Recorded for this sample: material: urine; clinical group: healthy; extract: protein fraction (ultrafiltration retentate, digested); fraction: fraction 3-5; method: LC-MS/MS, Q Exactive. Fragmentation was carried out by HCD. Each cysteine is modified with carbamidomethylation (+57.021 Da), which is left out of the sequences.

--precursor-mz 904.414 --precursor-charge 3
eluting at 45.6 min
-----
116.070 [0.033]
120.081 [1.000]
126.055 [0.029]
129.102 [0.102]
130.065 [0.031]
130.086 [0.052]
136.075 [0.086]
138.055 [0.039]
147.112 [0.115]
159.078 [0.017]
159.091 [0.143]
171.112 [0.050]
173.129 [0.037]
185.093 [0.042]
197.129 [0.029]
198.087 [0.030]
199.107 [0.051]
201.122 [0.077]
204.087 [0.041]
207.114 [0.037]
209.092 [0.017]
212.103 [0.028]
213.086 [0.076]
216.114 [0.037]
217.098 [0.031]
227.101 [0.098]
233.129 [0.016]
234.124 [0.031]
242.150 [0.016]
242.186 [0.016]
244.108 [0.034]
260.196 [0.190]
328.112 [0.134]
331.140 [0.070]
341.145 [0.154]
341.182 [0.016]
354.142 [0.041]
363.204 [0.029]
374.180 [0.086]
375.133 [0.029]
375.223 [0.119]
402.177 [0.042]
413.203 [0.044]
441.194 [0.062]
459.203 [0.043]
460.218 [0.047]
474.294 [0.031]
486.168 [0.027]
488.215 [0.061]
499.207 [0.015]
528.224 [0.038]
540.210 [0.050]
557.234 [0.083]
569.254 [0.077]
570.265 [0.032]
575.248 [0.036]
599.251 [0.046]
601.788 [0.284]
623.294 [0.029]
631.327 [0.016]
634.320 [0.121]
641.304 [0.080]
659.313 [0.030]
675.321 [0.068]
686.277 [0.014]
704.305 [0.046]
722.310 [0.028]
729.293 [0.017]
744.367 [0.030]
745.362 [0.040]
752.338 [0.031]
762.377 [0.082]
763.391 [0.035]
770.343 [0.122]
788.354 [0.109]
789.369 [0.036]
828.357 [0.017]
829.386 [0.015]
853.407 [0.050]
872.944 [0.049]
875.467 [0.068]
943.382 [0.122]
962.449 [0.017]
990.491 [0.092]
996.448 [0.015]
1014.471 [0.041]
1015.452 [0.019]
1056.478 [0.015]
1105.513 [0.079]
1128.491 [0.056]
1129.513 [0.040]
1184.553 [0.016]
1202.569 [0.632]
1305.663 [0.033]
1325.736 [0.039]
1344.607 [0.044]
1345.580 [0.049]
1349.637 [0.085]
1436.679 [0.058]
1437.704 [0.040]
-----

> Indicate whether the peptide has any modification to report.
No modification to report.

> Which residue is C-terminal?
K, that is, lysine.

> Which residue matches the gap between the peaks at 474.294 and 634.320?
The gap comes to 160.026. The residue that fits is cysteine (C) with carbamidomethylation, residue mass 160.031.

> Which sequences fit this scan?
ASGWGSIEPENFSFPDDLQCVDLK
Chance of being right: 99%

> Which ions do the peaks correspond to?
147.11 is y1+ | 260.20 is y2+ | 375.22 is y3+ | 474.29 is y4+ | 634.32 is y5+ | 762.38 is y6+ | 875.47 is y7+ | 990.49 is y8+ | 1105.51 is y9+ | 1202.57 is y10+ | 601.79 is y10++ | 1349.64 is y11+ | 675.32 is y11++ | 1436.68 is y12+ | 962.45 is y16++ | 159.08 is b2+ | 402.18 is b4+ | 459.20 is b5+ | 659.31 is b7+ | 788.35 is b8+ | 1128.49 is b11+ | 129.10 is y1-H2O+ | 130.09 is y1-NH3+ | 242.19 is y2-H2O+ | 744.37 is y6-H2O+ | 745.36 is y6-NH3+ | 1184.55 is y10-H2O+ | 198.09 is b3-H2O+ | 441.19 is b5-H2O+ | 528.22 is b6-H2O+ | 641.30 is b7-H2O+ | 770.34 is b8-H2O+ | 996.45 is b10-H2O+ | 1345.58 is b13-NH3+ | 374.18 is a4+ | 173.13 is int SI-CO | 185.09 is int PD-CO | 199.11 is int EP-CO | 201.12 is int SI | 209.09 is int EP-H2O | 213.09 is int PD | 216.11 is int GW-CO | 227.10 is int EP | 242.15 is int LQ | 244.11 is int GW | 328.11 is int PDD | 331.14 is int SGW | 341.15 is int PEN | 375.13 is int CVD | 488.22 is int PENF | 569.25 is int PDDLQ | 575.25 is int PENFS | 722.31 is int PENFSF | 120.08 is Imm-F | 159.09 is Imm-W

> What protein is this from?
Kallikrein-1 (KLK1, P06870), residues 155 to 178.

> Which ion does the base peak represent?
The ion at m/z 120.081 is Imm-F, corresponding to the immonium ion of phenylalanine.